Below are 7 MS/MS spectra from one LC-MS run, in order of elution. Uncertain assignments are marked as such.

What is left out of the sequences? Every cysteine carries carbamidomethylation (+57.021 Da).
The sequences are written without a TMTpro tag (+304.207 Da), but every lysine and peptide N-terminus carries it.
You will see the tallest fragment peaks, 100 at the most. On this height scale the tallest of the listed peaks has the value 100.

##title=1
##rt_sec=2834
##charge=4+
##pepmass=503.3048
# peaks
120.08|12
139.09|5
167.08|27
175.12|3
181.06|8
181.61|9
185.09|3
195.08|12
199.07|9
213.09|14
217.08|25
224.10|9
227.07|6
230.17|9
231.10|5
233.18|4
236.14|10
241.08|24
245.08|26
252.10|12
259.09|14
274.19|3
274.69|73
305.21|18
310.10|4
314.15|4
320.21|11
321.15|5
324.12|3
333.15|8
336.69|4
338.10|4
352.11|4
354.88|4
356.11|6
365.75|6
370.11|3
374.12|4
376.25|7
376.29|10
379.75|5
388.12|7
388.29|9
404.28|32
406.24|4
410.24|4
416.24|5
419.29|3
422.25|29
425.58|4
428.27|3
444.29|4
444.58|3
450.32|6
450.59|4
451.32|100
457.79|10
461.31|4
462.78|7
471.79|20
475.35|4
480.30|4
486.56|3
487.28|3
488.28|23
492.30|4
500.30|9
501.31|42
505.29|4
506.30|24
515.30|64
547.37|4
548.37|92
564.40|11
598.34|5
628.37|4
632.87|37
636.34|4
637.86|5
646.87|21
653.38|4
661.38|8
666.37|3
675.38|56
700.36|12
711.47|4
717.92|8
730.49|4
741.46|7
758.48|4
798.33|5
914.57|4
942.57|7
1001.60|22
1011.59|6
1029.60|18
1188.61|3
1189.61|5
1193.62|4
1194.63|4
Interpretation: RPSLPSSPS(-h2o)PGLPK [probable]
Protein: Transforming growth factor beta-1-induced transcript 1 protein (TGFB1I1, O43294)
Assignments:
451.32 → y1
548.37 → y2
274.69 → y2^2
515.30 → b7^2
675.38 → b11^2
167.08 → internal-PS(-h2o)
506.30 → b7-H2O^2
1001.60 → a7
646.87 → b10^2
471.79 → b6^2
1029.60 → b7
305.21 → cleaved tag
224.10 → internal-S(-h2o)PG
717.92 → y12-H2O^2
462.78 → b6-H2O^2
741.46 → b4-NH3
942.57 → b6
1011.59 → b7-H2O
598.34 → b9^2
637.86 → b10-H2O^2
379.75 → b4^2
321.15 → internal-PS(-h2o)PG
139.09 → internal-PS(-h2o)-CO
730.49 → a4
914.57 → a6
628.37 → b3-NH3
461.31 → b1
758.48 → b4
428.27 → b5^2
185.09 → internal-PS
666.37 → b11-H2O^2

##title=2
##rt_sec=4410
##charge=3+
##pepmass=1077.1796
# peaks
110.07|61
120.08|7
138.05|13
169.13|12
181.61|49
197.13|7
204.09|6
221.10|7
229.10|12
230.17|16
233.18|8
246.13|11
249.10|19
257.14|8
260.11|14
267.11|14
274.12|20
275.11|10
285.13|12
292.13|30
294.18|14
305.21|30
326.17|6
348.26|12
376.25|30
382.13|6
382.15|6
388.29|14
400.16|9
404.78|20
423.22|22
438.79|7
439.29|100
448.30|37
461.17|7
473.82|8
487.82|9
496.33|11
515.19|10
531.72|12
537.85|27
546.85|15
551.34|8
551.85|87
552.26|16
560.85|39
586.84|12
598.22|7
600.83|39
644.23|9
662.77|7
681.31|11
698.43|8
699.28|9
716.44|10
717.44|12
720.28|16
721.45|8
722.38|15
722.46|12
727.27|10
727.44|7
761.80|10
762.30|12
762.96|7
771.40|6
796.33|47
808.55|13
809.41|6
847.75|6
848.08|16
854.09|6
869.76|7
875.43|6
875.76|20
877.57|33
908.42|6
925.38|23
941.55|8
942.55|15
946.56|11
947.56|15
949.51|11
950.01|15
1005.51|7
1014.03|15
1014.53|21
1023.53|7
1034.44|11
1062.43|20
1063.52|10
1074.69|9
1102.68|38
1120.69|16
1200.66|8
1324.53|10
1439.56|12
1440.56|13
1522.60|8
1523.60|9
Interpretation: AKS(ph)PQPPVEEEDEHFDDTVVCL [likely]
Assignments:
439.29 → b3-H3PO4^2
551.85 → b5-H3PO4^2
110.07 → imm H
600.83 → b5^2
1102.68 → b5-H3PO4
877.57 → b3-H3PO4
376.25 → b1
305.21 → cleaved tag
292.13 → y2
423.22 → internal-PPVE
1014.53 → b13-H3PO4^2 iso1
274.12 → y2-H2O
404.78 → b2^2
552.26 → internal-PPVEE
950.01 → b12-H3PO4^2 iso1
1014.03 → b13-H3PO4^2
947.56 → a3
294.18 → internal-PPV
808.55 → b2
348.26 → a1
681.31 → internal-PPVEEE
949.51 → b12-H3PO4^2
515.19 → internal-HFDD
400.16 → internal-HFD
699.28 → internal-PVEEED
487.82 → b4-H3PO4^2
1200.66 → b5
698.43 → b8-H3PO4^2
120.08 → imm F
762.96 → b9-H3PO4^2
382.13 → internal-DEH
326.17 → internal-PVE

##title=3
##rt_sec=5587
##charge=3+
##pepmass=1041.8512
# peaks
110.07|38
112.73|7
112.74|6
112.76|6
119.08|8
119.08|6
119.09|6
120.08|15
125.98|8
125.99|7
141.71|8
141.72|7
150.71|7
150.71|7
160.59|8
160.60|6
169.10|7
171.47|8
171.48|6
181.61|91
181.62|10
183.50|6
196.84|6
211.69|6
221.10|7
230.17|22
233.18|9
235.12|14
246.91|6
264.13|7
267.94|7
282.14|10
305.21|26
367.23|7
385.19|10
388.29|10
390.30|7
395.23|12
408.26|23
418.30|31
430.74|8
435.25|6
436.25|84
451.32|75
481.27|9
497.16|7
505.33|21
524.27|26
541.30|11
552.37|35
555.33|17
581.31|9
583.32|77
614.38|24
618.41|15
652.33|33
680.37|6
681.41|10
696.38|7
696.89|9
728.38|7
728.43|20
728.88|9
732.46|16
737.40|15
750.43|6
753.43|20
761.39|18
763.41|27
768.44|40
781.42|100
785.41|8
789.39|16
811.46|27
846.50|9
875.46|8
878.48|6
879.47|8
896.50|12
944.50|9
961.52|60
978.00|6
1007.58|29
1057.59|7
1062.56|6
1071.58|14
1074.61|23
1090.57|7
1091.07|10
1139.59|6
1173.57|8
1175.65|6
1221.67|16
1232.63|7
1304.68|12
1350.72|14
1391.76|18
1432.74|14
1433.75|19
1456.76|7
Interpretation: MFPTPPSLEQHPAFS(ph)PVM(ox)NYK picked at isotope +1 [confident]
Protein: Mediator of RNA polymerase II transcription subunit 13-like (MED13L, Q71F56)
Assignments:
781.42 → b4
436.25 → b1
583.32 → b2
451.32 → y1
110.07 → imm H
652.33 → internal-PPSLEQ
1007.58 → y6-CH4SO
811.46 → y4-CH4SO
763.41 → b4-H2O
524.27 → internal-PPSLE
305.21 → cleaved tag
614.38 → y2
408.26 → a1
753.43 → a4
728.43 → y3
1433.75 → b10 iso1
555.33 → a2
120.08 → imm F
1071.58 → y6
1432.74 → b10
395.23 → internal-PPSL
1304.68 → b9
282.14 → internal-PPS
728.88 → y10-H3PO4^2 iso1
785.41 → b11^2
875.46 → y4
728.38 → y10-H3PO4^2
264.13 → internal-PPS-H2O
1175.65 → b8
878.48 → b5
1062.56 → b7
680.37 → b3

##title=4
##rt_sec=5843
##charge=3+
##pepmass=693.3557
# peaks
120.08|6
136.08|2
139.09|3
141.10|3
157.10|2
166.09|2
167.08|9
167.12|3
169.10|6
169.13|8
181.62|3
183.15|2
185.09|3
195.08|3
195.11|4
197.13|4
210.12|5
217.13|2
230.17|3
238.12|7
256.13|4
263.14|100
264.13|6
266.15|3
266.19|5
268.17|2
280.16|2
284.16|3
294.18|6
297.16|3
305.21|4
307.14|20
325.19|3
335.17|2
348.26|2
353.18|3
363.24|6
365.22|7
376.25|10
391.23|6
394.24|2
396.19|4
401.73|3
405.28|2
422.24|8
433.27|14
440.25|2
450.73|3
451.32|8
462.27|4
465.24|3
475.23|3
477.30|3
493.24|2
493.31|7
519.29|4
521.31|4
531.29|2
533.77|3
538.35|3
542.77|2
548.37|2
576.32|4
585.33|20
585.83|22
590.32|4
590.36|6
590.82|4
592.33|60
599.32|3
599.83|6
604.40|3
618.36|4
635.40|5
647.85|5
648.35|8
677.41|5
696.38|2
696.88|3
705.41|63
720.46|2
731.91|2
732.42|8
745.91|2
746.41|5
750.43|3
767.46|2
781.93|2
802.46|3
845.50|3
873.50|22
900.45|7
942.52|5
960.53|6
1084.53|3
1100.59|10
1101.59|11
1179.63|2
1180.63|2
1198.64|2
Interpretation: ATDIPASAS(ph)PPPVAGVPF [confident]
Protein: Zinc finger protein 687 (ZNF687, Q8N1G0)
Assignments:
263.14 → y2
705.41 → b4
592.33 → b3
873.50 → b6
1101.59 → b9-H3PO4 iso1
1100.59 → b9-H3PO4
376.25 → b1
169.13 → internal-PV-CO
422.24 → internal-PPVAG
365.22 → internal-PPVA
238.12 → internal-PAS-H2O
391.23 → internal-PPPV
960.53 → b7
294.18 → internal-PPV
169.10 → internal-PA
120.08 → imm F
677.41 → a4
942.52 → b7-H2O
256.13 → internal-PAS
521.31 → internal-PPVAGV
519.29 → internal-PPPVAG
197.13 → internal-PV
305.21 → cleaved tag
462.27 → internal-PPPVA
195.11 → internal-PP
325.19 → internal-PVAG
802.46 → b5
141.10 → internal-PA-CO
477.30 → b2
167.12 → internal-PP-CO
845.50 → a6
268.17 → internal-PVA
166.09 → y1
157.10 → internal-GV
348.26 → a1

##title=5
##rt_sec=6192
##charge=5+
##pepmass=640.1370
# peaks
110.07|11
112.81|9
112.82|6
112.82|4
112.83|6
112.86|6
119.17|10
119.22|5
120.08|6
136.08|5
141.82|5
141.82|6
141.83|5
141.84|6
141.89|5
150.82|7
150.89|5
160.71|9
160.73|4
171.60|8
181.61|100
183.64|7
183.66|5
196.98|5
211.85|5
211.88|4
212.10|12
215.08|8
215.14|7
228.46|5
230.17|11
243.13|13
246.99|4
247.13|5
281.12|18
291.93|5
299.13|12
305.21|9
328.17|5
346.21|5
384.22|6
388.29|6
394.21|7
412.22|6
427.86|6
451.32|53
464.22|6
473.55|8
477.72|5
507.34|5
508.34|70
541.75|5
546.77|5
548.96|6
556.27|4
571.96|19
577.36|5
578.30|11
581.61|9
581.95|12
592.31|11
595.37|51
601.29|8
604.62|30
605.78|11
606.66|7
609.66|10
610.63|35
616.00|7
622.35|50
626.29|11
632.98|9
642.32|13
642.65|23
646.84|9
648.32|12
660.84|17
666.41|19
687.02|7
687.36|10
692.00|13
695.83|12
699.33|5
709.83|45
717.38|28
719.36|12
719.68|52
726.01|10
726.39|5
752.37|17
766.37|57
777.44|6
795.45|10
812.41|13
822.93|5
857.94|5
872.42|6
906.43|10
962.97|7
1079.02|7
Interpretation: SFT(ph)PHQQAHIPNSIMTILEASGK picked at isotope +1 [probable]; S(ph)FTPHQQAHIPNSIMTILEASGK picked at isotope +1 [unlikely]
These differ only in where the modification sits.
Protein: Symplekin (SYMPK, Q92797)
Assignments for the leading candidate:
508.34 → y2
766.37 → b10^2
451.32 → y1
595.37 → y3
622.35 → b3-H3PO4
709.83 → b9^2
610.63 → b13^3
717.38 → b10-H3PO4^2
666.41 → y4
281.12 → internal-PNS-H2O
660.84 → b9-H3PO4^2
692.00 → b15^3
243.13 → internal-LE
212.10 → internal-PN
299.13 → internal-PNS
648.32 → b14^3
581.95 → b12^3 iso1
592.31 → b8-H3PO4^2
605.78 → b7^2
110.07 → imm H
795.45 → y5
906.43 → b13-H2O^2
581.61 → b12^3
305.21 → cleaved tag
473.55 → b9^3
962.97 → b14-H2O^2
1079.02 → b16-H2O^2
215.14 → internal-TI
120.08 → imm F
412.22 → internal-IPNS
777.44 → y5-H2O
477.72 → b5^2
577.36 → y3-H2O
541.75 → b6^2
822.93 → b12-H3PO4^2
699.33 → internal-PHQQAH

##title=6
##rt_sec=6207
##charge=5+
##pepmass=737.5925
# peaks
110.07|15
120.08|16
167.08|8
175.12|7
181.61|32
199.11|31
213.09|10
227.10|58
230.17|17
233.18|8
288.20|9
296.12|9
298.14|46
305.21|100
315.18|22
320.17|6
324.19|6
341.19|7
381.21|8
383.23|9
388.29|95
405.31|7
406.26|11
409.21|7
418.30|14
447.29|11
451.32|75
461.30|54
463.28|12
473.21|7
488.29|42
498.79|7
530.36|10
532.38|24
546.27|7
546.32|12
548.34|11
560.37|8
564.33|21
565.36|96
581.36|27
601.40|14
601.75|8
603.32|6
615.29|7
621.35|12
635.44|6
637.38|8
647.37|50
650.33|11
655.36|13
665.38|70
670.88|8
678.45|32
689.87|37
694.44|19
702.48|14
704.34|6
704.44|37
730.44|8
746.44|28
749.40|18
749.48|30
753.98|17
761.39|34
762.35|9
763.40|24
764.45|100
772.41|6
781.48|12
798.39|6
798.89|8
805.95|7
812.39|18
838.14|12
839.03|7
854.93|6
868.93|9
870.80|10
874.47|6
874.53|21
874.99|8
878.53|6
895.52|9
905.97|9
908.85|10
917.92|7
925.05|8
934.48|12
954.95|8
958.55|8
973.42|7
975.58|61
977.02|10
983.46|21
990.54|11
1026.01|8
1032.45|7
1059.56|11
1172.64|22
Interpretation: TGTTVPES(ph)IHS(ph)FIGDGLVKPEALNK picked at isotope +1 [confident]
Protein: Serine/threonine-protein kinase mTOR (MTOR, P42345)
Assignments:
764.45 → b5
305.21 → cleaved tag
565.36 → y2
451.32 → y1
665.38 → b4
975.58 → y6
227.10 → internal-PE
647.37 → b4-H2O
298.14 → internal-PEA
488.29 → y6^2
704.44 → y7^2
678.45 → y3
199.11 → internal-PE-CO
749.48 → y4
746.44 → b5-H2O
532.38 → internal-VK
1172.64 → b9-H3PO4
983.46 → b16-H3PO4^2
564.33 → b3
812.39 → b12-H3PO4^2
753.98 → y8^2
120.08 → imm F
110.07 → imm H
702.48 → internal-GLVK
655.36 → b10-H3PO4^2
463.28 → b2
546.32 → b3-H2O
990.54 → b7
548.34 → y2-NH3
406.26 → b1
1059.56 → b8-H3PO4
530.36 → internal-KP
868.93 → b13-H3PO4^2
925.05 → y12^2
958.55 → y6-NH3
637.38 → a4
730.44 → internal-KPEA
954.95 → b15-H3PO4^2
839.03 → y10^2
1032.45 → b16^2
917.92 → b13^2
704.34 → b10^2
878.53 → y5

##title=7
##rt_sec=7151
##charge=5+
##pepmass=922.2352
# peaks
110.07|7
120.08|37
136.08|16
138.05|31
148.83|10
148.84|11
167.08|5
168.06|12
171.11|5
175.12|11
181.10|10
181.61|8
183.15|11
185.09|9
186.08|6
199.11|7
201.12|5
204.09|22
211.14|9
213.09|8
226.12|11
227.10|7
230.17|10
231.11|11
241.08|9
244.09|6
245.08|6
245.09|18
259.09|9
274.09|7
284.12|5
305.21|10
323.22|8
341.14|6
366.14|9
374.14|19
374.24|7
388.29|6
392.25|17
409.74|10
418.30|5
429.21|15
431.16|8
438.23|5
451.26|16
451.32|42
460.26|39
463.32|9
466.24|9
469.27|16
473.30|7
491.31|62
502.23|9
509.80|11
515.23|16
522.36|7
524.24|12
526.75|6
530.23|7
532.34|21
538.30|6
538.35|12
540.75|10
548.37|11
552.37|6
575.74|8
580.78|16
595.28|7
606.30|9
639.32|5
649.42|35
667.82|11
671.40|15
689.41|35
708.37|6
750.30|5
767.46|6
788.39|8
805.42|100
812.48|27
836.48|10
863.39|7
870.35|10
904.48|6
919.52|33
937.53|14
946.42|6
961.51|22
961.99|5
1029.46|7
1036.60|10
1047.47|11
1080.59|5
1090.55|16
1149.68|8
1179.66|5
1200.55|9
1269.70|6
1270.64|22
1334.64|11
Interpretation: SVPTFTVIPEGPRS(ph)PS(ph)PLMVVDNEEEPM(ox)EGVPLEQYR picked at isotope +1 [probable]
Protein: INO80 complex subunit B (INO80B, Q9C086)
Assignments:
805.42 → y6
491.31 → b2
120.08 → imm F
689.41 → b4
919.52 → b6-H2O
961.51 → y8
1270.64 → y11-CH4SO
374.14 → internal-EPM(ox)
392.25 → b1
1090.55 → y9
136.08 → imm Y
671.40 → b4-H2O
937.53 → b6
1334.64 → y11
175.12 → y1
667.82 → y11^2
836.48 → b5
305.21 → cleaved tag
1036.60 → b7
466.24 → y3
463.32 → a2
788.39 → y6-NH3
431.16 → internal-PM(ox)EG
1149.68 → b8
530.23 → internal-PM(ox)EGV
473.30 → b2-H2O
595.28 → y4
904.48 → y7
708.37 → y5
284.12 → internal-PEG

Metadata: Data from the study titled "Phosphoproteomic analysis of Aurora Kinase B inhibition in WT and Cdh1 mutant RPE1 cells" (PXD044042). The sample comes from Homo sapiens. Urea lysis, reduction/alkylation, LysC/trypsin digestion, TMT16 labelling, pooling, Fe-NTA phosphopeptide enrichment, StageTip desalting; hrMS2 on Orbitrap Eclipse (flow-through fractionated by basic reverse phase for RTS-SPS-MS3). Sample conditions: strain: RPE1; material: cells; tmt mix: wild type and Cdh1 mutant, barasertib and untreated. Enzyme: trypsin. The fragmentation method was HCD, and the measurements were made on Orbitrap Eclipse.